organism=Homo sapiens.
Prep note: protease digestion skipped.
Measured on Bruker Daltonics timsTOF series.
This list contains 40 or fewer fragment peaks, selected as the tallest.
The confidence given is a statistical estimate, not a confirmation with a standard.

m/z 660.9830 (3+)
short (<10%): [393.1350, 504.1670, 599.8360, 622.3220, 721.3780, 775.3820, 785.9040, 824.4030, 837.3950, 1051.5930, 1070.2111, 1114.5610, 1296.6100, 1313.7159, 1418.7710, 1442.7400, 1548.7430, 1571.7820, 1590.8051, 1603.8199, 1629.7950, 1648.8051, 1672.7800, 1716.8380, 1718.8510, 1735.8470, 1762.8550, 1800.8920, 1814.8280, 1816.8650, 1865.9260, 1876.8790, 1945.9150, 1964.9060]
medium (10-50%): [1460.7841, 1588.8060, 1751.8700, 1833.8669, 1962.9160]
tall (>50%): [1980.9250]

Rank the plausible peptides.
DNYQFAKYRSFKVADE, probability 99%

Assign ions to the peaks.
393.1350: b_3
504.1670: b_4-NH3
785.9040: y_13-H2O 2+
824.4030: b_13 2+
1114.5610: y_9
1296.6100: y_11-NH3
1313.7159: y_11
1442.7400: y_12-H2O
1460.7841: y_12
1548.7430: b_12
1571.7820: y_13-NH3
1588.8060: y_13
1629.7950: b_13-H2O
1718.8510: b_14
1751.8700: y_14
1816.8650: b_15-NH3
1833.8669: b_15
1865.9260: y_15
1980.9250: p

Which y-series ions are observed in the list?
y9, y11, y12, y13, y14 and y15.